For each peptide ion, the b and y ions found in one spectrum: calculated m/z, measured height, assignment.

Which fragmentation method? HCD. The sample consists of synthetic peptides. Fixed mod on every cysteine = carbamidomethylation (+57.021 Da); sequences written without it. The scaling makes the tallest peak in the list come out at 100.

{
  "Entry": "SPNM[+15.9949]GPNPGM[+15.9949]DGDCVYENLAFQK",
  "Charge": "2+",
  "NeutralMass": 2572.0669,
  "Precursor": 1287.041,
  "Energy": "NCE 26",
  "mz": [275.171, 422.240, 446.170, 493.277, 503.192, 606.361, 714.288, 720.404, 849.446, 930.401, 1012.510, 1035.948, 1064.459, 1130.424, 1137.977, 1194.998, 1271.609, 1302.473, 1443.657, 1558.684, 1561.572, 1859.794],
  "intensity": [7.69, 42.31, 30.76, 53.86, 7.69, 15.38, 100.00, 34.62, 15.38, 26.93, 38.45, 30.76, 26.93, 15.38, 11.54, 69.24, 19.23, 7.69, 46.14, 30.76, 11.54, 73.10],
  "ion": ["y2", "y3", "b4", "y4", "b5", "y5", "b7", "y6", "y7", "y16 2+", "y8", "y18 2+", "y19 2+", "b11", "y20 2+", "y21 2+", "y10", "b13", "y12", "y13", "b15", "y16"]
}

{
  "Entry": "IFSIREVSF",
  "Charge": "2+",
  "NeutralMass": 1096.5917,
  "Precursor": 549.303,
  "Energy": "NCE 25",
  "mz": [166.086, 253.118, 261.160, 348.192, 423.248, 466.764, 492.761, 617.377, 637.330, 746.420, 750.414, 837.446, 845.488, 932.520, 984.515],
  "intensity": [18.01, 29.00, 31.01, 4.00, 2.00, 4.00, 5.00, 2.00, 6.00, 4.00, 7.00, 100.00, 25.00, 13.00, 23.00],
  "ion": ["y1", "y2", "b2", "b3", "b7 2+", "b8 2+", "y8 2+", "b5", "y5", "b6", "y6", "y7", "b7", "b8", "y8"]
}

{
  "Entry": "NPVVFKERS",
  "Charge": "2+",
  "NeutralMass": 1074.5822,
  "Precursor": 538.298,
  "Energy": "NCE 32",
  "mz": [106.050, 212.103, 262.151, 311.171, 333.682, 383.216, 391.194, 410.240, 432.751, 481.277, 485.777, 519.289, 666.357, 765.425, 864.494, 961.547],
  "intensity": [4.00, 15.00, 4.00, 35.01, 3.00, 8.00, 13.00, 9.00, 12.00, 56.98, 2.00, 15.00, 74.02, 100.00, 28.00, 5.00],
  "ion": ["y1", "b2", "y2", "b3", "y5 2+", "y6 2+", "y3", "b4", "y7 2+", "y8 2+", "b8 2+", "y4", "y5", "y6", "y7", "y8"]
}

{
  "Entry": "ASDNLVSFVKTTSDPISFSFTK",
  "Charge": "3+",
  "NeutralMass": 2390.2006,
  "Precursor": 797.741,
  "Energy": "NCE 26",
  "mz": [147.113, 159.076, 248.160, 274.103, 388.146, 395.229, 463.753, 482.261, 501.230, 521.266, 600.299, 629.329, 632.333, 687.331, 716.361, 729.877, 733.362, 779.412, 829.445, 834.399, 852.946, 896.462, 926.498, 933.468, 945.996, 1002.538, 1041.525, 1059.560, 1117.073, 1128.557, 1160.589, 1162.610, 1229.605, 1330.652, 1458.747, 1465.717],
  "intensity": [3.00, 8.00, 4.00, 4.00, 14.00, 2.00, 26.00, 7.00, 34.01, 3.00, 13.00, 7.00, 4.00, 3.00, 24.00, 22.00, 4.00, 16.00, 6.00, 2.00, 15.00, 100.00, 52.98, 4.00, 97.02, 18.01, 11.00, 13.00, 21.00, 21.00, 5.00, 2.00, 10.00, 17.00, 6.00, 7.00],
  "ion": ["y1", "b2", "y2", "b3", "b4", "y3", "y8 2+", "y4", "b5", "y9 2+", "b6", "y5", "b12 2+", "b7", "y6", "y13 2+", "b14 2+", "y14 2+", "y7", "b8", "y15 2+", "y16 2+", "y8", "b9", "y17 2+", "y18 2+", "y9", "y19 2+", "y20 2+", "y10", "y21 2+", "b11", "y11", "y12", "y13", "b14"]
}

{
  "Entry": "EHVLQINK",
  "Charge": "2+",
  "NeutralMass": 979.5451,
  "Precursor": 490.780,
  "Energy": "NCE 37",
  "mz": [147.113, 261.156, 267.109, 304.164, 366.177, 374.240, 426.259, 479.261, 502.298, 607.320, 615.382, 714.451, 720.404],
  "intensity": [23.17, 52.44, 100.00, 1.22, 58.54, 25.61, 10.97, 15.86, 8.54, 12.19, 19.51, 14.64, 2.44],
  "ion": ["y1", "y2", "b2", "b5 2+", "b3", "y3", "y7 2+", "b4", "y4", "b5", "y5", "y6", "b6"]
}

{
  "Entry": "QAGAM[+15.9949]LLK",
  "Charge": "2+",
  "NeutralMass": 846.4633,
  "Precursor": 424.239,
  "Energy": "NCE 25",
  "mz": [147.113, 200.103, 260.197, 260.662, 296.180, 324.691, 360.210, 373.281, 520.316, 588.281, 591.353, 648.375, 701.365, 719.412],
  "intensity": [81.35, 13.33, 37.33, 1.33, 8.00, 45.34, 14.66, 29.32, 50.68, 2.67, 16.00, 100.00, 2.67, 18.66],
  "ion": ["y1", "b2", "y2", "y4 2+", "y5 2+", "y6 2+", "y7 2+", "y3", "y4", "b6", "y5", "y6", "b7", "y7"]
}

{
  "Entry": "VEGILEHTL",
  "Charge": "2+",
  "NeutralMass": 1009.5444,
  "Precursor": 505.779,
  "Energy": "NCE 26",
  "mz": [132.102, 229.118, 233.150, 286.140, 370.208, 399.224, 440.232, 456.245, 499.251, 512.308, 612.335, 725.419, 778.409, 782.441, 879.457, 911.483],
  "intensity": [3.00, 60.01, 2.00, 18.01, 12.00, 6.00, 2.00, 2.00, 11.00, 1.00, 33.01, 5.00, 1.00, 100.00, 1.00, 27.00],
  "ion": ["y1", "b2", "y2", "b3", "y3", "b4", "b8 2+", "y8 2+", "y4", "b5", "y5", "y6", "b7", "y7", "b8", "y8"]
}